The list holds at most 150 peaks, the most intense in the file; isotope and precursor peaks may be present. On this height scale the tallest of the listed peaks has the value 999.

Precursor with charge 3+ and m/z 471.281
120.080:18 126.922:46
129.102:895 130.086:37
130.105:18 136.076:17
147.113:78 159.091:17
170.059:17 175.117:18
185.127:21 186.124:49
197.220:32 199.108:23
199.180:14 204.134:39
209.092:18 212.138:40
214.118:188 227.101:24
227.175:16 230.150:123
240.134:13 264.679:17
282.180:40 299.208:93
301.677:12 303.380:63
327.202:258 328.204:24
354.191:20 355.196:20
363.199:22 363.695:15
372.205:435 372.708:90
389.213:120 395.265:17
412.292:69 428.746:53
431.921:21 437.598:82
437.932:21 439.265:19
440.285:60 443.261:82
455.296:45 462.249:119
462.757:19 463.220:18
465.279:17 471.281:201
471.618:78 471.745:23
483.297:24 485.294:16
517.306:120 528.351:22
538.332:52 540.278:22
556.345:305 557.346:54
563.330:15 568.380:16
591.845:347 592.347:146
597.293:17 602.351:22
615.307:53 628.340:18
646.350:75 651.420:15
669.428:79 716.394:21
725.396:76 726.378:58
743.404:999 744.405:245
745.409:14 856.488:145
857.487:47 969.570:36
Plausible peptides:
1. TKGGVLLPEKGQGK - 0.99
Modifications: none
Elemental formula: C62H110N18O19
Calculated mass: 1410.8195 Da
Matched intensity: 86%
Bond coverage: 11 of 13
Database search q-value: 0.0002
Source protein: 10 kDa heat shock protein, mitochondrial (hspe1, A0A2B4SPS6)
Location: 25-38
Taxon: Stylophora pistillata
Measured neutral mass: 1410.821 Da
Assigned peaks: 147.11 -> y(1)+; 204.13 -> y(2)+; 389.21 -> y(4)+; 517.31 -> y(5)+; 646.35 -> y(6)+; 743.40 -> y(7)+; 372.21 -> y(7)++; 856.49 -> y(8)+; 428.75 -> y(8)++; 969.57 -> y(9)+; 485.29 -> y(9)++; 563.33 -> y(11)++; 591.85 -> y(12)++; 437.60 -> y(13)+++; 230.15 -> b(2)+; 443.26 -> b(5)+; 556.35 -> b(6)+; 669.43 -> b(7)+; 129.10 -> y(1)-H2O+; 130.09 -> y(1)-NH3+; 186.12 -> y(2)-H2O+; 628.34 -> y(6)-H2O+; 725.40 -> y(7)-H2O+; 726.38 -> y(7)-NH3+; 363.20 -> y(7)-H2O++; 363.70 -> y(7)-NH3++; 212.14 -> b(2)-H2O+; 538.33 -> b(6)-H2O+; 651.42 -> b(7)-H2O+; 528.35 -> a(6)+; 465.28 -> precursor-H2O+++; 471.28 -> precursor+++; 199.11 -> int PE-CO; 199.18 -> int LL-CO; 209.09 -> int PE-H2O; 214.12 -> int GGV; 227.10 -> int PE; 227.18 -> int LL; 327.20 -> int GGVL; 355.20 -> int PEK; 540.28 -> int PEKGQ; 130.11 -> y(1)-H2O+ M+1; 328.20 -> int GGVL M+1; 372.71 -> y(7)++ M+1; 437.93 -> y(13)+++ M+1; 471.62 -> precursor+++ M+1; 557.35 -> b(6)+ M+1; 592.35 -> y(12)++ M+1; 744.41 -> y(7)+ M+1; 745.41 -> y(7)+ M+2; 857.49 -> y(8)+ M+1

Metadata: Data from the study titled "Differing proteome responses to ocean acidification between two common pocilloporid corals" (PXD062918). Taxonomy: Stylophora pistillata. Sample details: material: whole body tissue; treatment: seawater pCO2 ~940 ppm; time: 62 days; medium: seawater at 28 C; method: Q Exactive HF, label-free. For digestion, trypsin was used. Fragmented using HCD.